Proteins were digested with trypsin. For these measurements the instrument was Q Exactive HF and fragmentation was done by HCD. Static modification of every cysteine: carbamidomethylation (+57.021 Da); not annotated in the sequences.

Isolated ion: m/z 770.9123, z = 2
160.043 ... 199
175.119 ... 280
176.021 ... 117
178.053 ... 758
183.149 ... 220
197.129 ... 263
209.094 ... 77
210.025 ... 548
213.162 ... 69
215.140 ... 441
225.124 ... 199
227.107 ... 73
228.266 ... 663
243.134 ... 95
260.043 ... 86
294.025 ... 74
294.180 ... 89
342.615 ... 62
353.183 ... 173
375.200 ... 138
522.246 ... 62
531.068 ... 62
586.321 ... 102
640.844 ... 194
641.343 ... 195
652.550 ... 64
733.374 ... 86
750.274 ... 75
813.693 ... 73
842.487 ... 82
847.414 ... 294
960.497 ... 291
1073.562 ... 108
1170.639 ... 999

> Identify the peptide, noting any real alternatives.
EIQPILNCVVAER
Chance of being right: 99%
Also possible: none

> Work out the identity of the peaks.
1170.639 is y(10) | 215.140 is a(2) | 847.414 is y(7) | 960.497 is y(8) | 175.119 is y(1) | 225.124 is b(2)-H2O | 641.343 is y(11)-NH3++ | 640.844 is y(11)-H2O++ | 353.183 is b(3)-H2O | 375.200 is y(3) | 243.134 is b(2) | 733.374 is y(6)

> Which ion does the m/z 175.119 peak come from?
The m/z 175.119 peak is y(1), meaning the last residue (R), charge 1+.